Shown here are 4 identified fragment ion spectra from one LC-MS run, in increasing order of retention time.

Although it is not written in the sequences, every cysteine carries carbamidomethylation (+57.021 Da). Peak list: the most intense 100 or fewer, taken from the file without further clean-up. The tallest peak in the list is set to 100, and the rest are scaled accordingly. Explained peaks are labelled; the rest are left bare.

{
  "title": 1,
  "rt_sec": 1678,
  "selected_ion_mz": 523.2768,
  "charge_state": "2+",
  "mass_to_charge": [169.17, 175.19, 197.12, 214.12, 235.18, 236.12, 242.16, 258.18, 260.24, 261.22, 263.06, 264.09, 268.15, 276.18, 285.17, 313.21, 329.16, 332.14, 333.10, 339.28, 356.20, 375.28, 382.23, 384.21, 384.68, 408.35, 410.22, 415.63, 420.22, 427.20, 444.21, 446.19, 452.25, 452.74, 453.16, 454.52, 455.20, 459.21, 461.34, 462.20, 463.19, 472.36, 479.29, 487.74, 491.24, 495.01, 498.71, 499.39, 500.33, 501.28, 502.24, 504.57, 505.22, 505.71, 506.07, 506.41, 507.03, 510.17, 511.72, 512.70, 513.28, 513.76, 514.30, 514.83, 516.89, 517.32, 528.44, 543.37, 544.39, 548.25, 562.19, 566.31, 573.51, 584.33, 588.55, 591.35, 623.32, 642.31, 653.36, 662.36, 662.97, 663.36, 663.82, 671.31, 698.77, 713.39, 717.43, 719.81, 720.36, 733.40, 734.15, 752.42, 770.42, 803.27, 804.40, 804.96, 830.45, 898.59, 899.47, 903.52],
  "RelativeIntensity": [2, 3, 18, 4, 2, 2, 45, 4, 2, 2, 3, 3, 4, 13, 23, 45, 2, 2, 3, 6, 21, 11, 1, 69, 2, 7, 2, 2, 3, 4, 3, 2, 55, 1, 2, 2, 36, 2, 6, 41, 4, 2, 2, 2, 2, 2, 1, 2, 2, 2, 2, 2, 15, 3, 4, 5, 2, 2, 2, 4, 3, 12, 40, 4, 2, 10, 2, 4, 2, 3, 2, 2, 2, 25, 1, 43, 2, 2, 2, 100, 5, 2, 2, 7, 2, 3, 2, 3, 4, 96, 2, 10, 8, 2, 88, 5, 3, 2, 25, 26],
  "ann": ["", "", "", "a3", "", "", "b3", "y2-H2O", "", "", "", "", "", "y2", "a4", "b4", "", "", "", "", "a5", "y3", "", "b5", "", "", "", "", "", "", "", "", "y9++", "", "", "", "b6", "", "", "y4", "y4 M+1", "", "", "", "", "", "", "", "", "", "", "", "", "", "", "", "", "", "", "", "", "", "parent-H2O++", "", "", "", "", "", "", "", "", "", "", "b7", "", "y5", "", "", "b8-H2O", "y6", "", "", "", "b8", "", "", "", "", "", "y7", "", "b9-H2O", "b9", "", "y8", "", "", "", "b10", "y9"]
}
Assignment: AAVAAAESVEK - secure, 99%
Monoisotopic mass: 1044.5451 Da; Precursor mass error: -5.8 ppm; Intensity explained: 78%; Bond coverage: 9 of 10; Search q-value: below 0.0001; Taxon: Prymnesium parvum; Neutral mass: 1044.539 Da

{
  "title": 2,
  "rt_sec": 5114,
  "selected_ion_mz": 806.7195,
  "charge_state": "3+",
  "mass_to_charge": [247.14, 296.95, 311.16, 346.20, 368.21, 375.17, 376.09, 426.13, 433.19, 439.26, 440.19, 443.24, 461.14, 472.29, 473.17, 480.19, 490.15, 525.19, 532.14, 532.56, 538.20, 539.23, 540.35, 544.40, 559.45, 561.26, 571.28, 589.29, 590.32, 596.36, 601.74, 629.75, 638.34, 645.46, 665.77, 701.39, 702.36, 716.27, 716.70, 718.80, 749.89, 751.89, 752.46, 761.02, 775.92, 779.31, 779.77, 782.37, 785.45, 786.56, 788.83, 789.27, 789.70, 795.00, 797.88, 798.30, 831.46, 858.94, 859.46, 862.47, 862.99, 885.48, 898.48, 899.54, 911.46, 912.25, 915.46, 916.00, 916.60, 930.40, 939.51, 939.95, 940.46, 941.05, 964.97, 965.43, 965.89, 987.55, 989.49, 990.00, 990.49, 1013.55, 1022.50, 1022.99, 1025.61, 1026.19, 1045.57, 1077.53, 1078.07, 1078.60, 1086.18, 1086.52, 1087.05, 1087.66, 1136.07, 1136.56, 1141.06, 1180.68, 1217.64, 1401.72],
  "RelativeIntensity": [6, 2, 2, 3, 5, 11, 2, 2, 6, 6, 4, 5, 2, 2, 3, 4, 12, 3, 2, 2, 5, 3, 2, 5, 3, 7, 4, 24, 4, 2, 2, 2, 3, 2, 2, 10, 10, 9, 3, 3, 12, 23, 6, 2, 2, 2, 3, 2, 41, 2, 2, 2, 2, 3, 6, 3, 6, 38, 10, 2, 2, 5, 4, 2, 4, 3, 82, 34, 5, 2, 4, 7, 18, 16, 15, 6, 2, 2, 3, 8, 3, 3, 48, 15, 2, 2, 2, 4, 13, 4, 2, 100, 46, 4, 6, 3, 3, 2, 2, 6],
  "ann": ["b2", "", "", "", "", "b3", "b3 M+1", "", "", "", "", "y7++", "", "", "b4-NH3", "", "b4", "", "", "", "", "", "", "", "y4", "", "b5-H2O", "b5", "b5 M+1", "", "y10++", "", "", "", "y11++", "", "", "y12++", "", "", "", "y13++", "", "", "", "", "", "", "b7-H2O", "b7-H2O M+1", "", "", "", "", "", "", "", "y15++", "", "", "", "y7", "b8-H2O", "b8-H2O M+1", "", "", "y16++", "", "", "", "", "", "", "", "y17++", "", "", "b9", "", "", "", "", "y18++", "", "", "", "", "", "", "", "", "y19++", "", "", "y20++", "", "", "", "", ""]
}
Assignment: M(+15.99)VQDVLTLATQDSDNPDLRDR - secure, 99%
Monoisotopic mass: 2417.1493 Da; Precursor mass error: -5.2 ppm; Intensity explained: 53%; Bond coverage: 12 of 20; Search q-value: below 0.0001; Taxon: Prymnesium parvum; Neutral mass: 2417.137 Da

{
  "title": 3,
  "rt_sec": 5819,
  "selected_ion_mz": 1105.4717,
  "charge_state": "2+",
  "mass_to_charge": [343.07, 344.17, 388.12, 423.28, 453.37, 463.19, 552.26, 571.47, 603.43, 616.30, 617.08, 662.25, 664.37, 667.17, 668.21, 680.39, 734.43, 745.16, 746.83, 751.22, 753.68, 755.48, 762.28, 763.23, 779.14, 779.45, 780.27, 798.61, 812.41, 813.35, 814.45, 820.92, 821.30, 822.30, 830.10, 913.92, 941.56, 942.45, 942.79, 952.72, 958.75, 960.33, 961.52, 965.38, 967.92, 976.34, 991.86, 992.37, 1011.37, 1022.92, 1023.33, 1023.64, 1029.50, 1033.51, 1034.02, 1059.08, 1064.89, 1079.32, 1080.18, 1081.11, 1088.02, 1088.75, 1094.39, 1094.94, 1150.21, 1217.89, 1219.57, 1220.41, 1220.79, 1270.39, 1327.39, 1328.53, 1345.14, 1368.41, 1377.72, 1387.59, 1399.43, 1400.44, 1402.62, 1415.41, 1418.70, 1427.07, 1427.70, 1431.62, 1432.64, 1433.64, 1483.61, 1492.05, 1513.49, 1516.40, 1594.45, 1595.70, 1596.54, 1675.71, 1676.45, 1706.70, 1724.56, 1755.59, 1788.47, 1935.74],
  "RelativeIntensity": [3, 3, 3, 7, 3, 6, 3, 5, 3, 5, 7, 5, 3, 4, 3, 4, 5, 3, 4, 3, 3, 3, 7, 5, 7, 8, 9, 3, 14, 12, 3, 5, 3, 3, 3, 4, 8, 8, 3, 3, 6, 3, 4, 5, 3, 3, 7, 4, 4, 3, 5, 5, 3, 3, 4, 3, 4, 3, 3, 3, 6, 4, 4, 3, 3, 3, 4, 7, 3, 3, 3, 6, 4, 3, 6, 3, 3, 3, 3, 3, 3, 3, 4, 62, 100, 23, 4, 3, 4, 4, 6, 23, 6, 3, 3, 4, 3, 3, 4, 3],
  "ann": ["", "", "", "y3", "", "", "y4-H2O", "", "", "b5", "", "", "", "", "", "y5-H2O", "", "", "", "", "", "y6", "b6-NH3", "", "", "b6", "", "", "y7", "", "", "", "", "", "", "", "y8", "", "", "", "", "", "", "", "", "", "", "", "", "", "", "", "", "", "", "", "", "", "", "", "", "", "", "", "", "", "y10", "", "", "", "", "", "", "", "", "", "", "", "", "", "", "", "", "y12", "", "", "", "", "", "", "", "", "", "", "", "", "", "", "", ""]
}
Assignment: LDVCQYPDDYEGGQFFTR - probable, 90%
Monoisotopic mass: 2208.9422 Da; Precursor mass error: -6.1 ppm; Intensity explained: 20%; Bond coverage: 7 of 17; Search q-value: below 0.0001; Taxon: Prymnesium parvum; Neutral mass: 2208.929 Da

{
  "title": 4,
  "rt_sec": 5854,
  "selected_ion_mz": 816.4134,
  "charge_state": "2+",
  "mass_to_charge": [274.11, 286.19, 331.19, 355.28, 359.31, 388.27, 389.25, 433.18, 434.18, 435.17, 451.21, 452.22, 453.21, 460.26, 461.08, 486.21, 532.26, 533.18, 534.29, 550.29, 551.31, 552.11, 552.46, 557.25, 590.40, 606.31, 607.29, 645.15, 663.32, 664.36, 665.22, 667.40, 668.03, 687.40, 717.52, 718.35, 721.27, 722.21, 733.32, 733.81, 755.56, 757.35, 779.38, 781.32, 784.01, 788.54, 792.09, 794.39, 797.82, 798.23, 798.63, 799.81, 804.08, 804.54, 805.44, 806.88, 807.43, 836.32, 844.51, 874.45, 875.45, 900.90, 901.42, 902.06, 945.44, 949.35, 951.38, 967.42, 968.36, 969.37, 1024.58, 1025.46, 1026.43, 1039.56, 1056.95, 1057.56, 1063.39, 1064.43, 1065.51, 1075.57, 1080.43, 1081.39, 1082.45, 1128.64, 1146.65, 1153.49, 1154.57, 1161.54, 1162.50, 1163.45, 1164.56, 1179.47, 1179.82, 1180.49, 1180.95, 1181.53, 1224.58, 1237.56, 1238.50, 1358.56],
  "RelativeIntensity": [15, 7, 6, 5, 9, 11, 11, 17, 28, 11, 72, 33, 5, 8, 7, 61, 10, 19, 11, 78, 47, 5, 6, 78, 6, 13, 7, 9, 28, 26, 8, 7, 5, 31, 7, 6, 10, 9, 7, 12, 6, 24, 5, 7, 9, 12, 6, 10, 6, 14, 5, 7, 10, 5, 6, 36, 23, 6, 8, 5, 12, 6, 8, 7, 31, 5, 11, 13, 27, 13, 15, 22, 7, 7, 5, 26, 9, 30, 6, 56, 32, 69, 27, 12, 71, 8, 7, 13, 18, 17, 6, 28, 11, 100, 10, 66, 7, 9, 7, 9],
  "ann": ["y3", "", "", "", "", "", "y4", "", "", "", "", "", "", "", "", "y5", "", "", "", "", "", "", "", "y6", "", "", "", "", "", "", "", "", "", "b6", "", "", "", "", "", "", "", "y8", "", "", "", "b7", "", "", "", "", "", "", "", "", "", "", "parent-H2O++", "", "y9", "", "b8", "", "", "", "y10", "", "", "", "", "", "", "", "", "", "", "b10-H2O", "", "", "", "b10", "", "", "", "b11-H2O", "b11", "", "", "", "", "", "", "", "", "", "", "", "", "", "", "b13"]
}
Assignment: LQQFGLTSSIAPDPSA - probable, 90%
Monoisotopic mass: 1630.8203 Da; Precursor mass error: -4.9 ppm; Intensity explained: 27%; Bond coverage: 7 of 15; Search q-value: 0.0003; Taxon: Prymnesium parvum; Neutral mass: 1630.812 Da

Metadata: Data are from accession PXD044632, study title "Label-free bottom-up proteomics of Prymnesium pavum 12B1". The sample was sourced from Prymnesium parvum. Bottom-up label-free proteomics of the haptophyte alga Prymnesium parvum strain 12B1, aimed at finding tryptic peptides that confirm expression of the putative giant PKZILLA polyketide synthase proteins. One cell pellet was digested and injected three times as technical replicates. Conditions of this sample: strain: 12B1; material: lyophilized cell pellet; extract: tryptic peptides (urea/SDS lysate). Digestion enzyme: trypsin. Which instrument and fragmentation? Orbitrap Fusion and CID. Fragment masses are of low resolution, good to about 0.5 m/z.